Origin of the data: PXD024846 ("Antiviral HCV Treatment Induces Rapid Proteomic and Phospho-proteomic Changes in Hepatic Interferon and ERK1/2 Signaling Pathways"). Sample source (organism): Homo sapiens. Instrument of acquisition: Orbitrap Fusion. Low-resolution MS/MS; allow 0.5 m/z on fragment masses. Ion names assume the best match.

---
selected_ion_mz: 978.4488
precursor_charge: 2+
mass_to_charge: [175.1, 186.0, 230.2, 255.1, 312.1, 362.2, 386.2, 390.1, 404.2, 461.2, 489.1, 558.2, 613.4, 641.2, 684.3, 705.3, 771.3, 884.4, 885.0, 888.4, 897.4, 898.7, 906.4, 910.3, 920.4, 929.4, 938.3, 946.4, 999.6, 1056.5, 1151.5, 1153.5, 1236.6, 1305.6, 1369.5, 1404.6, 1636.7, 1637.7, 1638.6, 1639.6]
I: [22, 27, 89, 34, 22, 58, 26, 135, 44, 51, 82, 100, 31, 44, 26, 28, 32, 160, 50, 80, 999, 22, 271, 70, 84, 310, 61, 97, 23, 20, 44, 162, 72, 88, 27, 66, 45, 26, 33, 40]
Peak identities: 175.1 is y1; 255.1 is y2-NH3; 312.1 is y3-NH3; 362.2 is a1; 386.2 is y4; 390.1 is b1; 461.2 is a2; 489.1 is b2; 558.2 is b3-H3PO4; 684.3 is y7; 705.3 is b4-H3PO4; 771.3 is y8; 884.4 is y9; 929.4 is precursor-H3PO4(2+); 999.6 is y10; 1056.5 is y11; 1153.5 is y12; 1369.5 is y14-H3PO4
Assignment: [+229.1629]-C[+57.0215]VS[+79.9663]M[+15.9949]PGDISGLQGGPR (99%)
Mods: a TMT 6/10/11-plex tag on the N-terminus, carbamidomethylation on C1, phosphorylation on S3 and oxidation on M4
Molecular formula: C74[13C]4H132N22[15N]O29PS2
Precursor error: -0.7 ppm
Share of listed intensity explained: 36%
Bonds covered: 10 of 15
Protein: Patatin-like phospholipase domain-containing protein 6 (PNPLA6, Q8IY17)
Position in protein: 418-433
Protein's organism: Homo sapiens
Observed mass: 1954.883 Da
Order not fixed by the main ion series: S3-M4, G10-Q12, G13-P15